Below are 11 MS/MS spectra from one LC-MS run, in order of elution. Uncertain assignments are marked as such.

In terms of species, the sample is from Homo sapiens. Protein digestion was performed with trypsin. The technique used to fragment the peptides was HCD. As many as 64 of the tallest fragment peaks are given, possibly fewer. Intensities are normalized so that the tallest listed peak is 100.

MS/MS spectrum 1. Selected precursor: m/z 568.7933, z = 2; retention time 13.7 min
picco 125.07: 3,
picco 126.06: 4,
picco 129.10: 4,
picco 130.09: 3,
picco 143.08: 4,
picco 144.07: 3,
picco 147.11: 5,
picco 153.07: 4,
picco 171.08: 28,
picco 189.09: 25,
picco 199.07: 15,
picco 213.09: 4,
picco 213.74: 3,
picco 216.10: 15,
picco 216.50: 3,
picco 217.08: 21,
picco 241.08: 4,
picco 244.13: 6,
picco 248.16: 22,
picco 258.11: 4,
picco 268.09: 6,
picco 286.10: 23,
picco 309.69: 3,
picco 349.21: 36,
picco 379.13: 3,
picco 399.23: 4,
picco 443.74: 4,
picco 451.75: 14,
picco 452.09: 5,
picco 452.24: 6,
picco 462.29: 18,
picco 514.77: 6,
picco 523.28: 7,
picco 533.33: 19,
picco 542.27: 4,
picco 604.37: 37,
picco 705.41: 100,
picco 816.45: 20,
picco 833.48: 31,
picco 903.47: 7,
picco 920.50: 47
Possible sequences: {"N(deam)TSQTAAITTK": "firm"}
Chemical formula: C46H81N13O20; Error: -0.0 ppm; Cleavages seen: 9 of 10
Annotated peaks: 705.41 [y7]; 920.50 [y9]; 604.37 [y6]; 349.21 [y3]; 833.48 [y8]; 189.09 [a2]; 286.10 [b3-H2O]; 248.16 [y2]; 217.08 [b2]; 816.45 [y8-NH3]; 533.33 [y5]; 462.29 [y4]; 199.07 [b2-H2O]; 216.10 [internal SQ]; 451.75 [y9-H2O++]; 903.47 [y9-NH3]; 452.24 [y9-NH3++]; 244.13 [internal TAA]; 147.11 [y1]; 143.08 [internal AA]; 129.10 [y1-H2O]; 130.09 [y1-NH3]

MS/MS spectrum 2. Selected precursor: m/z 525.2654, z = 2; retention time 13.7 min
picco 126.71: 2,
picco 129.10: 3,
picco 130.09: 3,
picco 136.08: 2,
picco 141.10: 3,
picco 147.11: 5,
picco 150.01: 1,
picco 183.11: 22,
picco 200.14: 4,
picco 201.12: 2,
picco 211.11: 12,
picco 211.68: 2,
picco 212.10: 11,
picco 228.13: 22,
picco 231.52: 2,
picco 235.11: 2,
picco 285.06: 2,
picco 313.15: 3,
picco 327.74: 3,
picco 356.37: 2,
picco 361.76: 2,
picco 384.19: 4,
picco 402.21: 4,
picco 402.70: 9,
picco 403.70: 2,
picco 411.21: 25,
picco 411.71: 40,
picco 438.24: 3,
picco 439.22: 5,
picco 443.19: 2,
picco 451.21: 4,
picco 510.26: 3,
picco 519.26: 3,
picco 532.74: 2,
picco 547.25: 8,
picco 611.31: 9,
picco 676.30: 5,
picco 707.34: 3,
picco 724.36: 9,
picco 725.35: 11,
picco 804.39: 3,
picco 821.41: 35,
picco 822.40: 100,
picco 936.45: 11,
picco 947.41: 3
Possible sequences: {"INPNTAYQ(deam)K": "firm"}
Chemical formula: C46H72N12O16; Error: -2.5 ppm; Cleavages seen: 6 of 8
Annotated peaks: 822.40 [y7]; 411.71 [y7++]; 228.13 [b2]; 211.11 [b2-NH3]; 212.10 [internal NP]; 936.45 [y8]; 725.35 [y6]; 402.70 [y7-H2O++]; 611.31 [b6]; 547.25 [internal PNTAY]; 147.11 [y1]; 439.22 [y3]; 200.14 [a2]; 384.19 [internal PNTA]; 313.15 [internal PNT]; 129.10 [y1-H2O]; 804.39 [y7-H2O]; 510.26 [y4]; 130.09 [y1-NH3]; 707.34 [y6-H2O]; 136.08 [imm(Y)]

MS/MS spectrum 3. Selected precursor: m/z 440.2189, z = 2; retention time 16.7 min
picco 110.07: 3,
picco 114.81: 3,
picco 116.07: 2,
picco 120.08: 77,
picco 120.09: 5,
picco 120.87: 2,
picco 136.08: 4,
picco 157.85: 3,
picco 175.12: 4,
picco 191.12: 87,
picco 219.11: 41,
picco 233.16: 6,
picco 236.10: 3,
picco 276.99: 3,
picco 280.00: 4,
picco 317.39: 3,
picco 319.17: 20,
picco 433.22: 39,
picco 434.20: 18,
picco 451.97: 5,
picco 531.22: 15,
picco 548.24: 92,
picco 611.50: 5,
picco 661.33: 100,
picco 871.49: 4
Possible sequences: {"AFLNN(deam)GSR": "fair", "AFLN(deam)NGSR": "speculative"}
Annotated peaks for the leading candidate: 661.33 [y6]; 548.24 [y5]; 191.12 [a2]; 120.08 [imm(F)]; 219.11 [b2]; 319.17 [y3]; 434.20 [y4]; 531.22 [y5-NH3]; 175.12 [y1]

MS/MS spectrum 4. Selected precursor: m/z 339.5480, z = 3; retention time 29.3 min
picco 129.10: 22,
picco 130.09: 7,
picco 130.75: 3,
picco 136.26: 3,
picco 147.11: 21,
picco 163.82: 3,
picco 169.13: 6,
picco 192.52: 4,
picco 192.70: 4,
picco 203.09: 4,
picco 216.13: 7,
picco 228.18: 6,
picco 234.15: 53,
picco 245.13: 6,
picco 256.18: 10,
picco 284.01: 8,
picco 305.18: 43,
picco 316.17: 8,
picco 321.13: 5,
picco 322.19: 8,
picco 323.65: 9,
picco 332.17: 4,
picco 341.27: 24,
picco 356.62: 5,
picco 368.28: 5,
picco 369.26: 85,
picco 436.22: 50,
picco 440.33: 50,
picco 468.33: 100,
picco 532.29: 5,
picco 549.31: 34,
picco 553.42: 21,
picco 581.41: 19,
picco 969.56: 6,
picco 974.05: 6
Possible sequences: {"RVLVLMASK": "firm"}
Chemical formula: C45H85N13O11S; Error: +0.9 ppm; Cleavages seen: 7 of 8
Annotated peaks: 468.33 [b4]; 369.26 [b3]; 234.15 [y2]; 436.22 [y4]; 440.33 [a4]; 305.18 [y3]; 549.31 [y5]; 341.27 [a3]; 129.10 [y1-H2O]; 147.11 [y1]; 553.42 [a5]; 581.41 [b5]; 256.18 [b2]; 216.13 [y2-H2O]; 130.09 [y1-NH3]; 245.13 [internal LM]; 228.18 [a2]; 203.09 [internal MA]

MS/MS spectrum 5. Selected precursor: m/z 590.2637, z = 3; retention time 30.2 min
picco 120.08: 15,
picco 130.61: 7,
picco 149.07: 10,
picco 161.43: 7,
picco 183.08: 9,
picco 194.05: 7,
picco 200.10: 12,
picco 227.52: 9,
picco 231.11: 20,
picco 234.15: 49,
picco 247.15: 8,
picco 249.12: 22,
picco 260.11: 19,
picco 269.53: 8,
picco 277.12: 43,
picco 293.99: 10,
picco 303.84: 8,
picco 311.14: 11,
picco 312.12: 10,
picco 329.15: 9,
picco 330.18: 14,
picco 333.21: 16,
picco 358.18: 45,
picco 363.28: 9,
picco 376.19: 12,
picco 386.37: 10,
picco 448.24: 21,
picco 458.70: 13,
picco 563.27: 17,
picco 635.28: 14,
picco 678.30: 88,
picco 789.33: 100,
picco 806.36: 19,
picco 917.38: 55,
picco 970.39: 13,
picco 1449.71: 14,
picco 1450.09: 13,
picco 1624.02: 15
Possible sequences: {"EFVMQEAQQN(deam)DDVSK": "firm"}
Chemical formula: C73H113N19O30S; Error: +4.0 ppm; Cleavages seen: 9 of 14
Annotated peaks: 789.33 [y7-NH3]; 678.30 [y6]; 917.38 [y8-NH3]; 234.15 [y2]; 358.18 [b3-H2O]; 277.12 [b2]; 249.12 [a2]; 448.24 [y4]; 260.11 [internal MQ]; 806.36 [y7]; 563.27 [y5]; 333.21 [y3]; 120.08 [imm(F)]; 635.28 [b5]; 458.70 [y8-H2O++]; 376.19 [b3]; 200.10 [internal AQ]; 311.14 [internal QEA-H2O]; 329.15 [internal QEA]

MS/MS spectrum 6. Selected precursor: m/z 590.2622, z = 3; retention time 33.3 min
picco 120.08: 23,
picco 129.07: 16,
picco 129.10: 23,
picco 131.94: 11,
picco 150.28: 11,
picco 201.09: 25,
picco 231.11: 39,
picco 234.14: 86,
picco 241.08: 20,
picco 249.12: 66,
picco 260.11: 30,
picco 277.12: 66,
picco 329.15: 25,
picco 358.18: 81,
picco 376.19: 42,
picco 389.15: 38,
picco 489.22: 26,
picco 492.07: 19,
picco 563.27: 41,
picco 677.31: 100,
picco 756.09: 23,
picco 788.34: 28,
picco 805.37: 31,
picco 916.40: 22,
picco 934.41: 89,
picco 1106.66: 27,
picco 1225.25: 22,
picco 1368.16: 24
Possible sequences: {"EFVMQEAQ(deam)QNDDVSK": "fair", "EFVMQ(deam)EAQQNDDVSK": "speculative"}
Annotated peaks for the leading candidate: 677.31 [y6]; 934.41 [y8]; 234.14 [y2]; 358.18 [b3-H2O]; 277.12 [b2]; 249.12 [a2]; 376.19 [b3]; 563.27 [y5]; 231.11 [internal VM]; 389.15 [internal MQE]; 805.37 [y7]; 260.11 [internal MQ]; 788.34 [y7-NH3]; 489.22 [b4-H2O]; 329.15 [internal QEA]; 201.09 [internal EA]; 120.08 [imm(F)]; 129.10 [y1-H2O]; 916.40 [y8-H2O]

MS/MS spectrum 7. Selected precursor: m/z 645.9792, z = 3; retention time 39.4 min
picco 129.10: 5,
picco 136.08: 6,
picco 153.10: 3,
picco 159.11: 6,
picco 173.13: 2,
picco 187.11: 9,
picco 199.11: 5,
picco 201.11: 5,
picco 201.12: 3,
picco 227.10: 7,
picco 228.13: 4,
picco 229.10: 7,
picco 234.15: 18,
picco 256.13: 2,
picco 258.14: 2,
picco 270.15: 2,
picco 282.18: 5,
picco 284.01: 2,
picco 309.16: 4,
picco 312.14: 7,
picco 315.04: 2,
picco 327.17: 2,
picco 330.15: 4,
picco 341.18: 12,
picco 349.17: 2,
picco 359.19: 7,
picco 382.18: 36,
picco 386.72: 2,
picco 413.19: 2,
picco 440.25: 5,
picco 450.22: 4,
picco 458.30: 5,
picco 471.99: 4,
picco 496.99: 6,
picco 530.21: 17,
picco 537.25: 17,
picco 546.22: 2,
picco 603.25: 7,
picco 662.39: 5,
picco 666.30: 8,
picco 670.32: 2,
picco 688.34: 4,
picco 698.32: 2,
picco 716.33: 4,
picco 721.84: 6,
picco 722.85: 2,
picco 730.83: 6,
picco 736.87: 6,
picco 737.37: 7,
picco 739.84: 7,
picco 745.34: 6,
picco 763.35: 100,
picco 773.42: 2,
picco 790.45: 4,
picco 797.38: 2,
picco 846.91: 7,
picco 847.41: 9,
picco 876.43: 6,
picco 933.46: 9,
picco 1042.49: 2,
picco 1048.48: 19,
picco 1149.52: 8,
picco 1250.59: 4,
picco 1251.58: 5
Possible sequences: {"VSLSAPMTTN(deam)GLPESTDSK": "firm"}
Chemical formula: C80H134N20O33S; Error: +0.8 ppm; Cleavages seen: 13 of 18
Annotated peaks: 763.35 [y7]; 382.18 [y7++]; 1048.48 [y10]; 234.15 [y2]; 537.25 [y5]; 530.21 [internal PESTD]; 187.11 [b2]; 933.46 [y9]; 1149.52 [y11]; 666.30 [y6]; 229.10 [internal PM]; 739.84 [y14++]; 312.14 [internal PMT-H2O]; 359.19 [internal SLSA]; 227.10 [internal PE]; 603.25 [internal PMTTN(deam)G]; 876.43 [y8]; 745.34 [y7-H2O]; 159.11 [a2]; 730.83 [y14-H2O++]; 201.11 [internal PM-CO]; 440.25 [b5-H2O]; 199.11 [internal PE-CO]; 1251.58 [y12 M+1]; 129.10 [y1-H2O]; 282.18 [b3-H2O]; 330.15 [internal PMT]; 450.22 [y4]; 1250.59 [y12]; 201.12 [internal SL]; 173.13 [internal SL-CO]; 546.22 [internal PMTTN(deam)]; 1042.49 [b11-H2O]; 349.17 [y3]; 256.13 [internal SAP]

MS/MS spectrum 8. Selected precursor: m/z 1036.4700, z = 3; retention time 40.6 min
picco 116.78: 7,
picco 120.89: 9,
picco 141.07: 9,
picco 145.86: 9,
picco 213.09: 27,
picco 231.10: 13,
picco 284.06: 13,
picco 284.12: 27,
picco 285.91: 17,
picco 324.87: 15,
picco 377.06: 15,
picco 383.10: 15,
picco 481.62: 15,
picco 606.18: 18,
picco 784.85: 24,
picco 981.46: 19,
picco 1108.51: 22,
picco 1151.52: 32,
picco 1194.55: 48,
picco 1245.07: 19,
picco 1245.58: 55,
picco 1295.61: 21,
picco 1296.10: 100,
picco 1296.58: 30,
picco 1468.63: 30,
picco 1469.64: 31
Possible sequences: {"ETASQTTSSEISSVMVGETEASSSSQDKDK via the M+1 peak": "tentative"}
Annotated peaks: 1245.58 [y24++ M+1]; 1194.55 [y23++]; 213.09 [b2-H2O]; 284.12 [b3-H2O]; 1295.61 [y25++]; 1245.07 [y24++]; 981.46 [y9]; 231.10 [b2]

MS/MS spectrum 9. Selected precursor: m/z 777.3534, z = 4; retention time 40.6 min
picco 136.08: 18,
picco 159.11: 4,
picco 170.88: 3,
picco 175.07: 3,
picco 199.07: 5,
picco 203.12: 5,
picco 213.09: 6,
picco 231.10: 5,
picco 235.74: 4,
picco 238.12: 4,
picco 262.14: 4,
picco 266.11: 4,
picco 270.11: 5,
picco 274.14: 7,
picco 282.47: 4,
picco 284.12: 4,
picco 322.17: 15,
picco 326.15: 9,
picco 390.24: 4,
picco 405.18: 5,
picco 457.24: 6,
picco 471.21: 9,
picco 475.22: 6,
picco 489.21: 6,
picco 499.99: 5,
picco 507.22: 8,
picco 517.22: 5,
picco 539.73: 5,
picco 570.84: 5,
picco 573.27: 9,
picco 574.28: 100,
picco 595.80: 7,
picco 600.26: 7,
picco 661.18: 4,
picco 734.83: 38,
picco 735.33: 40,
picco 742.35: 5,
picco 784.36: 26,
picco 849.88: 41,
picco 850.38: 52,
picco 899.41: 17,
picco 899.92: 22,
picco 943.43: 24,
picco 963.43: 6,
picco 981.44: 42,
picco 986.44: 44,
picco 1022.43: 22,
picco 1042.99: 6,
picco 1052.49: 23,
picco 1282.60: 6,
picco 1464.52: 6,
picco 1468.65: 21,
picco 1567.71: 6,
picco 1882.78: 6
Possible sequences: {"ETASQTTSSEISSVMVGETEASSSSQDKDK": "good"}
Chemical formula: C122H204N34O58S; Error: +2.1 ppm; Cleavages seen: 13 of 29
Annotated peaks: 850.38 [y16++ M+1]; 986.44 [y19++]; 981.44 [y9]; 849.88 [y16++]; 735.33 [y14++ M+1]; 734.83 [y14++]; 784.36 [y15++]; 1052.49 [y10]; 1022.43 [b10]; 899.92 [y17++ M+1]; 1468.65 [y14]; 899.41 [y17++]; 471.21 [y13+++]; 600.26 [b6-H2O]; 274.14 [a3]; 1567.71 [y15]; 1042.99 [y20++]; 963.43 [y9-H2O]; 213.09 [b2-H2O]; 517.22 [b5]; 231.10 [b2]; 390.24 [y3]; 262.14 [y2]; 284.12 [b3-H2O]

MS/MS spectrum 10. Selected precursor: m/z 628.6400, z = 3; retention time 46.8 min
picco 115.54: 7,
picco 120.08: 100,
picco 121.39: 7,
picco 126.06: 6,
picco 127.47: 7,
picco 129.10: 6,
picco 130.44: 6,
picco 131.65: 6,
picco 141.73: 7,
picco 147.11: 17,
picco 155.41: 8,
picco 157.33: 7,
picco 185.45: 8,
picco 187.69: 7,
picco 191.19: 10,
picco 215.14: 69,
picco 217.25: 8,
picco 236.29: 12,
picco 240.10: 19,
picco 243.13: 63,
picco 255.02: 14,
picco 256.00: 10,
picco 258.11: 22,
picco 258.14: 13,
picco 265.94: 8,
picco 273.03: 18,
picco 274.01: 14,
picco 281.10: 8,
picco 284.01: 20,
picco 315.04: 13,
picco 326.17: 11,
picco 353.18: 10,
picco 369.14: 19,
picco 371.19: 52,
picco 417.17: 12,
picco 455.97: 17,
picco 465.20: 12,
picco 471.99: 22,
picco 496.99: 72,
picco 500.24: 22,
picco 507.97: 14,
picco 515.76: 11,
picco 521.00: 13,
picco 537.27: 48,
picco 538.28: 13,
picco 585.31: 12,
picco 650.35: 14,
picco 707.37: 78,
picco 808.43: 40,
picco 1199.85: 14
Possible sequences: {"LEQELFSGGN(deam)TGINFEK": "firm"}
Chemical formula: C83H126N20O30; Error: +1.7 ppm; Cleavages seen: 7 of 16
Annotated peaks: 120.08 [imm(F)]; 707.37 [y6]; 215.14 [a2]; 243.13 [b2]; 371.19 [b3]; 537.27 [y4]; 500.24 [b4]; 258.11 [internal EQ]; 240.10 [internal EQ-H2O]; 147.11 [y1]; 650.35 [y5]; 258.14 [y2-H2O]; 353.18 [b3-H2O]; 129.10 [y1-H2O]

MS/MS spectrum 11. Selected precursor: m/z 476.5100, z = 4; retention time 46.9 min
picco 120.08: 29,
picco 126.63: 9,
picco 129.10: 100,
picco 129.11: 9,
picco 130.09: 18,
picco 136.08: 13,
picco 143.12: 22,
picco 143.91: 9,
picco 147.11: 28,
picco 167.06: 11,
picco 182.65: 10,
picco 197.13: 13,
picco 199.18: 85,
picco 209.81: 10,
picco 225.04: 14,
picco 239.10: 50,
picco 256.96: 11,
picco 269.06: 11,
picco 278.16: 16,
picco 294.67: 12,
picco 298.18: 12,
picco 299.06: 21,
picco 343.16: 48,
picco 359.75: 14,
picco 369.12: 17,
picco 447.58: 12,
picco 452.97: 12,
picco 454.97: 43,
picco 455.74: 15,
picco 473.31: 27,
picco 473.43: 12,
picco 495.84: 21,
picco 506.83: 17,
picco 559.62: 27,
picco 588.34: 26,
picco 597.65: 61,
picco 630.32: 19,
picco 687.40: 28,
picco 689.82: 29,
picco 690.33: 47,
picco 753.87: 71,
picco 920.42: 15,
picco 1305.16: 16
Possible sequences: {"IIGLKDEFYNRYIMK": "good"}
Chemical formula: C89H139N21O23S; Error: +1.9 ppm; Cleavages seen: 5 of 14
Annotated peaks: 129.10 [y1-H2O]; 199.18 [a2]; 753.87 [y11++]; 120.08 [imm(F)]; 689.82 [y10++]; 147.11 [y1]; 559.62 [y13+++]; 130.09 [y1-NH3]; 278.16 [y2]; 136.08 [imm(Y)]